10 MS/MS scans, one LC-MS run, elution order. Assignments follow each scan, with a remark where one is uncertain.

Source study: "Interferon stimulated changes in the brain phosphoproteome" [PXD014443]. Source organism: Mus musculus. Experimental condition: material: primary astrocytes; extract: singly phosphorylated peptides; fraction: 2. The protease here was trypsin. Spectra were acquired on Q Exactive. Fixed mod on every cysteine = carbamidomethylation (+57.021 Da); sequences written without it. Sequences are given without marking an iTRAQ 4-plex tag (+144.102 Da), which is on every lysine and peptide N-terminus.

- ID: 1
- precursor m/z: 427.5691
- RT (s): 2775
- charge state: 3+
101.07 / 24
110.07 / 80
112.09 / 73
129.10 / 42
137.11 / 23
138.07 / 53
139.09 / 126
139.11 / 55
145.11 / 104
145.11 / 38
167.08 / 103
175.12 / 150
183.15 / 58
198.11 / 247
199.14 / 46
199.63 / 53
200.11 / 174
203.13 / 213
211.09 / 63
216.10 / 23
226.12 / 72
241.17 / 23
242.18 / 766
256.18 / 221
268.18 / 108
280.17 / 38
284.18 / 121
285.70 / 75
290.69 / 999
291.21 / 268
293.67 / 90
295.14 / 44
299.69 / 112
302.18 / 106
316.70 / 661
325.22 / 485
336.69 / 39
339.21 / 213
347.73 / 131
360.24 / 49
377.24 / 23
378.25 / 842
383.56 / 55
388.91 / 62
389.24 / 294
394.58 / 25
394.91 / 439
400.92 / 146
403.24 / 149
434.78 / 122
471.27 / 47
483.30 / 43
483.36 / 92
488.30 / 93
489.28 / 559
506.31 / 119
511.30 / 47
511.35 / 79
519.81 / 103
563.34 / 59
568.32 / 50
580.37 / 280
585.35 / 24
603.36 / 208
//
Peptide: RPLS[+79.9663]PQSK
Match probability: 99%
Alternatives: nothing close
Mass error: -3.0 ppm
Share of listed intensity explained: 51%
Cleavages seen: 6 of 7
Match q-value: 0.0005
Organism: Mus musculus
Identified fragments: [(101.07, "immonium Q"), (112.09, "immonium R-NH3"), (145.11, "tag ion"), (199.63, "b2++"), (216.10, "int. QS"), (226.12, "int. PQ"), (256.18, "b3++"), (290.69, "b4-H3PO4++"), (291.21, "y1"), (293.67, "y4-NH3++"), (302.18, "y4++"), (336.69, "y5-H3PO4++"), (339.21, "b5-H3PO4++"), (360.24, "y2-H2O"), (378.25, "y2"), (394.91, "prec-H3PO4+++"), (403.24, "b6-H3PO4++"), (483.36, "a3"), (488.30, "y3-H2O"), (489.28, "y3-NH3"), (506.31, "y3"), (511.35, "b3"), (580.37, "b4-H3PO4"), (585.35, "y4-H2O"), (603.36, "y4")]

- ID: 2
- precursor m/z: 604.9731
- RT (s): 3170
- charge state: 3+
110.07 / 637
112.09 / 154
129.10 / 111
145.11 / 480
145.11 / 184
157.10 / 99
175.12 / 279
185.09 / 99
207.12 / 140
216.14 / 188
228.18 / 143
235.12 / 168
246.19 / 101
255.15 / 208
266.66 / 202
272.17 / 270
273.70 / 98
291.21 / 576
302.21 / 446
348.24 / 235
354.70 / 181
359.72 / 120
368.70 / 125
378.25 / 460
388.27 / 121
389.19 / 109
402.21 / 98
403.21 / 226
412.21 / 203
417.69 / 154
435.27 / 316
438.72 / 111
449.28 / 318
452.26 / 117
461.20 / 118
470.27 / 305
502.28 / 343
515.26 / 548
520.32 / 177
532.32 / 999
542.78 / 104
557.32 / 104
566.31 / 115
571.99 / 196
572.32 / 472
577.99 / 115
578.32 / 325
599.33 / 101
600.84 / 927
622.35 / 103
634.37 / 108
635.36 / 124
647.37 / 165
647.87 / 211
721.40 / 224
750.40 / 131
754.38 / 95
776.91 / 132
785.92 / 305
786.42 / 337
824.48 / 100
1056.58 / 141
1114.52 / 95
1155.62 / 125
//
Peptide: ATES[+79.9663]PRASTGVPSGK
Match probability: 98%
Alternatives: nothing close
Mass error: -2.6 ppm
Share of listed intensity explained: 37%
Cleavages seen: 6 of 14
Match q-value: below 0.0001
Identified fragments: [(112.09, "immonium R-NH3"), (145.11, "tag ion"), (216.14, "b1"), (266.66, "y4++"), (291.21, "y1"), (348.24, "y2"), (435.27, "y3"), (515.26, "b4-H3PO4"), (532.32, "y4"), (542.78, "b10-H3PO4++"), (572.32, "prec-H3PO4+++"), (600.84, "y11++"), (635.36, "y12-H3PO4++"), (750.40, "y14-H3PO4++")]

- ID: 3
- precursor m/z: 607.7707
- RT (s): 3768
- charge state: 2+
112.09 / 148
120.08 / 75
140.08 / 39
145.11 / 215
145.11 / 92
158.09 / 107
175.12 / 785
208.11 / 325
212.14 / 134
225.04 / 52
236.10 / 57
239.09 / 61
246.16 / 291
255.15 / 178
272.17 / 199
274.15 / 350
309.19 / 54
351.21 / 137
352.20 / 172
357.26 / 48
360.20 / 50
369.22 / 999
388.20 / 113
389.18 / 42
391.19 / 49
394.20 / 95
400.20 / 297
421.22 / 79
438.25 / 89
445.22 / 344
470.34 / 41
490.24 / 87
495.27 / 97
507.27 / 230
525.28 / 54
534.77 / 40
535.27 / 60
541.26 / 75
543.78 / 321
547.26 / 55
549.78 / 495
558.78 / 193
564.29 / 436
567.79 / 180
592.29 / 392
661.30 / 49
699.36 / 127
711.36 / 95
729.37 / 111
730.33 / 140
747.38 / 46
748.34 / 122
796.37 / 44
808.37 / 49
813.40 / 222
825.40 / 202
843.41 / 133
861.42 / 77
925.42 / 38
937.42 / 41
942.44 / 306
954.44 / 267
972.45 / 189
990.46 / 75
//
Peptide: ENGFSS[+79.9663]PPR
Match probability: 95%
Alternatives: nothing close
Mass error: +1.5 ppm
Share of listed intensity explained: 56%
Cleavages seen: 7 of 8
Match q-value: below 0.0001
Organism: Mus musculus
Identified fragments: [(112.09, "immonium R-NH3"), (120.08, "immonium F"), (145.11, "tag ion"), (158.09, "y1-NH3"), (175.12, "y1"), (246.16, "a1"), (255.15, "y2-NH3"), (272.17, "y2"), (274.15, "b1"), (351.21, "y3-H2O"), (352.20, "y3-NH3"), (360.20, "a2"), (369.22, "y3"), (388.20, "b2"), (438.25, "y4-H3PO4"), (445.22, "b3"), (525.28, "y5-H3PO4"), (558.78, "prec-H3PO4++"), (564.29, "a4"), (592.29, "b4"), (661.30, "b5-H2O"), (729.37, "y7-H3PO4"), (748.34, "b6-H3PO4"), (843.41, "y8-H3PO4"), (942.44, "b8-H3PO4")]

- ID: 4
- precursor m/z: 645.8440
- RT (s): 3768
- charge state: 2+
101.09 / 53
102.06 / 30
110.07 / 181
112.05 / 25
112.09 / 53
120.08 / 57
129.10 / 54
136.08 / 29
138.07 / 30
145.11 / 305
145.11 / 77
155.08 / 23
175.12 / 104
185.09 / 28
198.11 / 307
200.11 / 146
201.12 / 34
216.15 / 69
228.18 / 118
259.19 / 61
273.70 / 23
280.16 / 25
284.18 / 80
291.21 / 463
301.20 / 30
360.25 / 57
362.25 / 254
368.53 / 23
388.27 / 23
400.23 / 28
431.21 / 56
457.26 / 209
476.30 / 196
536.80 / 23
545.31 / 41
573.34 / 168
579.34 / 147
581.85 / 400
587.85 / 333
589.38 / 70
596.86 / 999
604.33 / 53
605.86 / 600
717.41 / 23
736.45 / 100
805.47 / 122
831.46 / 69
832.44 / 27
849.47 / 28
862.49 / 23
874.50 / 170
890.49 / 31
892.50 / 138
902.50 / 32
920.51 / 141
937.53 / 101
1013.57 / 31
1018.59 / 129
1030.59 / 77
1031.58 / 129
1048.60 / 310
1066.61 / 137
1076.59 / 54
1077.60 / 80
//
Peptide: RSS[+79.9663]FLNAK
Match probability: 80%
Alternatives: RS[+79.9663]SFLNAK (15%)
Localization is not certain.
Organism: Mus musculus
Identified fragments (top candidate): [(112.09, "immonium R-NH3"), (120.08, "immonium F"), (145.11, "tag ion"), (291.21, "y1"), (360.25, "a2"), (362.25, "y2"), (457.26, "b3-H3PO4"), (476.30, "y3"), (589.38, "y4"), (596.86, "prec-H3PO4++"), (604.33, "b4-H3PO4"), (717.41, "b5-H3PO4"), (736.45, "y5"), (805.47, "y6-H3PO4"), (831.46, "b6-H3PO4"), (892.50, "y7-H3PO4"), (902.50, "b7-H3PO4")]

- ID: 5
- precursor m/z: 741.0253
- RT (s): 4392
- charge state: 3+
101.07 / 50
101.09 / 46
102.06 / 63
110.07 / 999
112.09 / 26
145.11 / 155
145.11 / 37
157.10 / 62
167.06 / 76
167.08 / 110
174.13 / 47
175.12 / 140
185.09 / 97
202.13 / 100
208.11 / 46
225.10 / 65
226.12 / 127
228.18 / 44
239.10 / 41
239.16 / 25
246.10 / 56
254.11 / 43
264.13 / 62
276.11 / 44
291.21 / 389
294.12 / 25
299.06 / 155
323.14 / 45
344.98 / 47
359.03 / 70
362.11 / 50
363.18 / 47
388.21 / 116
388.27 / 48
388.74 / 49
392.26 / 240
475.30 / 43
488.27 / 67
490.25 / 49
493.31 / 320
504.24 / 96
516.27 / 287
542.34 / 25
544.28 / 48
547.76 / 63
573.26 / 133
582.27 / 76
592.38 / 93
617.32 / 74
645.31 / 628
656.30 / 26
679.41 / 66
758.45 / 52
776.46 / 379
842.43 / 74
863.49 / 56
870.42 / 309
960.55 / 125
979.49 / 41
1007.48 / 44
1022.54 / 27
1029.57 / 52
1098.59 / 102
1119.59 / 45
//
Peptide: GWQEPQHSS[+79.9663]PSPSVTTK
Match probability: 98%
Alternatives: nothing close
Mass error: +3.8 ppm
Share of listed intensity explained: 78%
Cleavages seen: 15 of 16
Organism: Mus musculus
Identified fragments: [(101.07, "immonium Q"), (102.06, "immonium E"), (110.07, "immonium H"), (145.11, "tag ion"), (157.10, "int. PS-CO"), (167.08, "int. PS-H2O"), (174.13, "a1"), (185.09, "int. PS"), (202.13, "b1"), (225.10, "int. HS"), (226.12, "int. PQ"), (291.21, "y1"), (363.18, "int. PQH"), (388.21, "b2"), (388.74, "y6++"), (392.26, "y2"), (475.30, "y3-H2O"), (488.27, "a3"), (493.31, "y3"), (504.24, "b7++"), (516.27, "b3"), (547.76, "b8++"), (582.27, "b9-H3PO4++"), (592.38, "y4"), (617.32, "a4"), (645.31, "b4"), (679.41, "y5"), (758.45, "y6-H2O"), (776.46, "y6"), (842.43, "a6"), (863.49, "y7"), (870.42, "b6"), (960.55, "y8"), (979.49, "a7"), (1007.48, "b7"), (1029.57, "y9-H3PO4")]

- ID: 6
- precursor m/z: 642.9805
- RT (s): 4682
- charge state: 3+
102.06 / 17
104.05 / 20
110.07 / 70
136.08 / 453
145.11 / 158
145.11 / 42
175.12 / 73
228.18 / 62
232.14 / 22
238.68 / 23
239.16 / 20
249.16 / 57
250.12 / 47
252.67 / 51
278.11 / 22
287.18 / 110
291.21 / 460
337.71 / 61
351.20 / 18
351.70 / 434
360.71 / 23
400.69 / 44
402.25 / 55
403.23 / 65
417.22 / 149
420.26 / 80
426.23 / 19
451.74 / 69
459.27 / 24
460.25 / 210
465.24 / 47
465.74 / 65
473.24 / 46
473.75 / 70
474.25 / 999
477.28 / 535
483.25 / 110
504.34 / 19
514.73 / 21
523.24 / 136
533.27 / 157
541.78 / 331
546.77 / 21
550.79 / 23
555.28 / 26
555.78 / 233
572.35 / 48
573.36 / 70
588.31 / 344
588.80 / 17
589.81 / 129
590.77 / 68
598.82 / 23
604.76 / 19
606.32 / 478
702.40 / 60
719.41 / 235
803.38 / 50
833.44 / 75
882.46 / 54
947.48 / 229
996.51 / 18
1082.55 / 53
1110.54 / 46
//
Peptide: SKS[+79.9663]EMNYIEGEK
Match probability: 99%
Alternatives: nothing close
Mass error: +1.3 ppm
Share of listed intensity explained: 77%
Cleavages seen: 10 of 11
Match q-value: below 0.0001
Organism: Mus musculus
Identified fragments: [(102.06, "immonium E"), (104.05, "immonium M"), (136.08, "immonium Y"), (145.11, "tag ion"), (232.14, "b1"), (250.12, "int. NY-CO"), (252.67, "b2++"), (278.11, "int. NY"), (287.18, "b3-H3PO4++"), (291.21, "y1"), (351.20, "y5-H2O++"), (351.70, "b4-H3PO4++"), (400.69, "b4++"), (402.25, "y2-H2O"), (403.23, "y2-NH3"), (417.22, "b5-H3PO4++"), (420.26, "y2"), (459.27, "y3-H2O"), (460.25, "y3-NH3"), (474.25, "b6-H3PO4++"), (477.28, "y3"), (504.34, "b2"), (514.73, "b6-NH3++"), (523.24, "b6++"), (555.28, "y8-H2O++"), (555.78, "b7-H3PO4++"), (573.36, "b3-H3PO4"), (588.31, "y4-H2O"), (604.76, "b7++"), (606.32, "y4"), (702.40, "b4-H3PO4"), (719.41, "y5"), (833.44, "b5-H3PO4"), (882.46, "y6"), (947.48, "b6-H3PO4"), (996.51, "y7"), (1110.54, "b7-H3PO4")]

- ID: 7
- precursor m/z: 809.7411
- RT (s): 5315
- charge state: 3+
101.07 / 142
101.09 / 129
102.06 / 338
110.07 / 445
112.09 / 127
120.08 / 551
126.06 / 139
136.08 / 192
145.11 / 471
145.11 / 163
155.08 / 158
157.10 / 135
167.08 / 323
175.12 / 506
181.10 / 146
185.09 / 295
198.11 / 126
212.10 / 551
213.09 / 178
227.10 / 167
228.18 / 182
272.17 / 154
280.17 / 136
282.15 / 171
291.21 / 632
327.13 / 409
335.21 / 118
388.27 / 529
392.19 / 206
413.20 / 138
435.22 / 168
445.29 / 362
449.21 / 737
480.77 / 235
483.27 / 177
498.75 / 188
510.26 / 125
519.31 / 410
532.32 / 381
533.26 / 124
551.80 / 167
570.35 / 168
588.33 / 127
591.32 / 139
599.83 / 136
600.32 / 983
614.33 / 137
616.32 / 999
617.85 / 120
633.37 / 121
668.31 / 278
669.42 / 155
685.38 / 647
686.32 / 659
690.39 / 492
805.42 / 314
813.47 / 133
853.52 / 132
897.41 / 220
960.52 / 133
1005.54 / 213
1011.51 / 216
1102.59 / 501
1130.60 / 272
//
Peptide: RLSS[+79.9663]VSGSTEPPSLDGTSGPK
Match probability: 50%
Alternatives: RLS[+79.9663]SVSGSTEPPSLDGTSGPK (40%)
Localization is not certain.
Organism: Mus musculus
Identified fragments (top candidate): [(102.06, "immonium E"), (112.09, "immonium R-NH3"), (145.11, "tag ion"), (282.15, "int. PPS"), (291.21, "y1"), (335.21, "b5-H3PO4++"), (388.27, "y2"), (413.20, "int. PSLD"), (445.29, "y3"), (510.26, "int. PPSLD"), (532.32, "y4"), (551.80, "y10++"), (570.35, "b4-H3PO4"), (591.32, "y11-H2O++"), (600.32, "y11++"), (614.33, "b11-H3PO4++"), (633.37, "y5"), (669.42, "b5-H3PO4"), (690.39, "y6"), (805.42, "y7"), (813.47, "b7-H3PO4"), (1005.54, "y9"), (1102.59, "y10"), (1130.60, "b10-H3PO4")]

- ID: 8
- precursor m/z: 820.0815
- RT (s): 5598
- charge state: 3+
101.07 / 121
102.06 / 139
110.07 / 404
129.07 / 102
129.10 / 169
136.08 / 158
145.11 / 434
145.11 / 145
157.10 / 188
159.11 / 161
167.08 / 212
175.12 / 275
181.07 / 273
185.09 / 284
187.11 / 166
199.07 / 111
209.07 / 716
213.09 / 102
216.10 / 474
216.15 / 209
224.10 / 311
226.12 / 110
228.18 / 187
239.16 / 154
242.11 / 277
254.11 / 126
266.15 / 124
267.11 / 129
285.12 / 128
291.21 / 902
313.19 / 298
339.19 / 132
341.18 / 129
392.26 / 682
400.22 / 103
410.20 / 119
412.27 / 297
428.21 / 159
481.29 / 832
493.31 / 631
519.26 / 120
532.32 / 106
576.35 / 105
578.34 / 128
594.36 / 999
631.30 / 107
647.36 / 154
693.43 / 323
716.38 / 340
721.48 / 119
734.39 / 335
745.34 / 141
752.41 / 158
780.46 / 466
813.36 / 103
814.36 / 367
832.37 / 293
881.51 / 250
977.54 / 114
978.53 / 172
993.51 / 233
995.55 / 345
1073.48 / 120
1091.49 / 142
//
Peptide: APVS[+79.9663]PSSPSGVSSVNTSVTTTK
Match probability: 98%
Alternatives: nothing close
Mass error: -0.7 ppm
Share of listed intensity explained: 64%
Cleavages seen: 11 of 21
Organism: Mus musculus
Identified fragments: [(129.10, "int. GV-CO"), (145.11, "tag ion"), (157.10, "int. GV"), (159.11, "int. VS-CO"), (167.08, "int. PS-H2O"), (185.09, "int. PS"), (187.11, "int. VS"), (216.10, "int. NT"), (216.15, "b1"), (224.10, "int. PSG-H2O"), (242.11, "int. PSG"), (291.21, "y1"), (341.18, "int. PSGV"), (392.26, "y2"), (412.27, "b3"), (428.21, "int. PSGVS"), (481.29, "b4-H3PO4"), (493.31, "y3"), (576.35, "y4-H2O"), (578.34, "b5-H3PO4"), (594.36, "y4"), (693.43, "y5"), (745.34, "b6-H2O"), (752.41, "b7-H3PO4"), (780.46, "y6"), (832.37, "b7-H2O"), (881.51, "y7"), (977.54, "y8-H2O"), (978.53, "y8-NH3"), (993.51, "b10-H3PO4"), (995.55, "y8"), (1073.48, "b10-H2O"), (1091.49, "b10")]

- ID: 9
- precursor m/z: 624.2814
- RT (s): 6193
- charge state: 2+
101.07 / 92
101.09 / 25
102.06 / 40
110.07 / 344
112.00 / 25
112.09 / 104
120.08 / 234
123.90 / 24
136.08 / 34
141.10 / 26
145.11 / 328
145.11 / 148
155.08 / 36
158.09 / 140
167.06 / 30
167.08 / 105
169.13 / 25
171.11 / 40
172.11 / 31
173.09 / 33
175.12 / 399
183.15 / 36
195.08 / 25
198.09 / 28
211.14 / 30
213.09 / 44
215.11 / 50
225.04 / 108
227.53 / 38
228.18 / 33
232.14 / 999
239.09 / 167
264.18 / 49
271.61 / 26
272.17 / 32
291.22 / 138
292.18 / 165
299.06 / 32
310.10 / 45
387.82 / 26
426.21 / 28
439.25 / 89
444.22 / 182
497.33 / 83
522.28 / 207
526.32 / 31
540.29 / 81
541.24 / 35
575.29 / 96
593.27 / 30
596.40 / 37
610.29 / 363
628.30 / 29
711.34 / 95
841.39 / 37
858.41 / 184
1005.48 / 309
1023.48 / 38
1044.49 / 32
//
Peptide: FFTPS[+79.9663]PDGR
Match probability: 95%
Alternatives: nothing close
Mass error: -1.8 ppm
Share of listed intensity explained: 61%
Cleavages seen: 6 of 8
Identified fragments: [(112.09, "immonium R-NH3"), (120.08, "immonium F"), (145.11, "tag ion"), (158.09, "y1-NH3"), (175.12, "y1"), (213.09, "int. PD"), (215.11, "y2-NH3"), (232.14, "y2"), (264.18, "a1"), (292.18, "b1"), (426.21, "y4-H2O"), (439.25, "b2"), (444.22, "y4"), (522.28, "b3-H2O"), (540.29, "b3"), (575.29, "prec-H3PO4++"), (610.29, "y6-H3PO4"), (711.34, "y7-H3PO4"), (858.41, "y8-H3PO4")]

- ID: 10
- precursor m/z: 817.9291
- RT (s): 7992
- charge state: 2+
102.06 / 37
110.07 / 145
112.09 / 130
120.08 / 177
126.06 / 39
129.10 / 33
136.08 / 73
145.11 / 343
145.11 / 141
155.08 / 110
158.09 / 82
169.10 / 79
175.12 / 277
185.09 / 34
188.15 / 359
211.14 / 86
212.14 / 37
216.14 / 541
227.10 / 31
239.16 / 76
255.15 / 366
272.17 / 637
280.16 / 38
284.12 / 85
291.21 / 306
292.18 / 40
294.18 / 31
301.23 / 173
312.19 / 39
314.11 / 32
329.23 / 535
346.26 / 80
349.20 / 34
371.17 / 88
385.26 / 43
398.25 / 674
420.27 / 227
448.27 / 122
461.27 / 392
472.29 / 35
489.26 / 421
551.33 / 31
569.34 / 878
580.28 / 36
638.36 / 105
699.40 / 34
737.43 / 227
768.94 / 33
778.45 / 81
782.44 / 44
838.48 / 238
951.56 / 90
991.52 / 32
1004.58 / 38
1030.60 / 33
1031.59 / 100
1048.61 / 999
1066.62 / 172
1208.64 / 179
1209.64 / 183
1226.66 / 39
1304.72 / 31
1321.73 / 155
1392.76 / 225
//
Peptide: ALCPLTVS[+79.9663]PSLPR
Match probability: 99%
Alternatives: nothing close
Mass error: +3.2 ppm
Share of listed intensity explained: 70%
Cleavages seen: 9 of 12
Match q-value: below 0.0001
Organism: Mus musculus
Identified fragments: [(112.09, "immonium R-NH3"), (145.11, "tag ion"), (158.09, "y1-NH3"), (175.12, "y1"), (185.09, "int. PS"), (188.15, "a1"), (211.14, "int. PL"), (216.14, "b1"), (255.15, "y2-NH3"), (272.17, "y2"), (294.18, "int. PLT-H2O"), (301.23, "a2"), (312.19, "int. PLT"), (329.23, "b2"), (371.17, "int. LCP"), (385.26, "y3"), (461.27, "a3"), (472.29, "y4"), (489.26, "b3"), (551.33, "y5-H2O"), (569.34, "y5"), (638.36, "y6-H3PO4"), (699.40, "b5"), (737.43, "y7-H3PO4"), (768.94, "prec-H3PO4++"), (782.44, "b6-H2O"), (838.48, "y8-H3PO4"), (951.56, "y9-H3PO4"), (1048.61, "y10-H3PO4"), (1208.64, "y11-H3PO4"), (1209.64, "y11-H3PO4 isotope"), (1321.73, "y12-H3PO4")]